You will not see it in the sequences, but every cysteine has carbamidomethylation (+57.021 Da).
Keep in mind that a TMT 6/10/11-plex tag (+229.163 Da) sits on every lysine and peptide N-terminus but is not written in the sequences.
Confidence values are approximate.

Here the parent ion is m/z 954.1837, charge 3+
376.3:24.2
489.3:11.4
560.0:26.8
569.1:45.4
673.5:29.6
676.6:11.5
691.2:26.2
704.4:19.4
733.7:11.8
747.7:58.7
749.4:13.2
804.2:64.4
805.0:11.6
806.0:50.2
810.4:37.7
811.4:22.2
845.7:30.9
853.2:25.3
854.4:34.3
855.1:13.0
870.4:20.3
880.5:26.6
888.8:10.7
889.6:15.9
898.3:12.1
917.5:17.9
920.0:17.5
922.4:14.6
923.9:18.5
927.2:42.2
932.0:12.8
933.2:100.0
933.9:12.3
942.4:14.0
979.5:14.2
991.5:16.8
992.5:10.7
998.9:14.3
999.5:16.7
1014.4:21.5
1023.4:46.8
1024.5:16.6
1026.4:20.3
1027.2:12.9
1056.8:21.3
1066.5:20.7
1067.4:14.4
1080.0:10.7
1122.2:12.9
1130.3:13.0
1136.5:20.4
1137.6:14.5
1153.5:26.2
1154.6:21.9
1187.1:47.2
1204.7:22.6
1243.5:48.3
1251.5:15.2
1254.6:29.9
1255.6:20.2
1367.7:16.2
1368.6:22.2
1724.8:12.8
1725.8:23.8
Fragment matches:
376.3  y1 +K
489.3  y2 +I
749.4  y4 +M[+15.9949]L
979.5  y6 +DD
1066.5  y7 +S
1153.5  y8 +S
1254.6  y9 +T
1367.7  y10 +L
1724.8  y13 +PFI
927.2  y14++ +Q
1026.4  y16++ +PT
673.5  b4
810.4  b5 +H
569.1  b8++ +PTQ
691.2  b10++ +PF
747.7  b11++ +I
804.2  b12++ +L
854.4  b13++ +T
898.3  b14++ +S
998.9  b16++ +SD
1056.8  b17++ +D
1130.3  b18++ +M[+15.9949]
1187.1  b19++ +L
1243.5  b20++ +I
845.7  b13-H2O++
1136.5  b8 or y8-NH3
811.4  b5 M+1
1067.4  y7 M+1
1154.6  y8 M+1
1255.6  y9 M+1
Top hit: CIAVHPTQPFILTSSDDM[+15.9949]LIK, confident
Modifications: oxidation on M18
Calculated monoisotopic mass: 2859.5280 Da
Explained intensity: 53%
Backbone bonds with an ion: 15 of 20
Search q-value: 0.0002
Organism: Homo sapiens
Observed mass: 2859.529 Da
Residues whose order the peaks leave open: C1-V4, P6-T7, P9-F10

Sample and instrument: Sample source (organism): Homo sapiens. Recorded for this sample: run type: fraction series; strain: Jurkat; material: cells; health: T-cell acute lymphoblastic leukemia cell line; time: 4 hours; tmt channels: vehicle (DMSO) x3, ALV1 1 µM, ALV2 1 µM; fraction: 4. Peptides were generated by digestion with trypsin. Fragment spectra were generated by CID and measured on Orbitrap Fusion Lumos. Fragment m/z values are accurate only to about 0.5.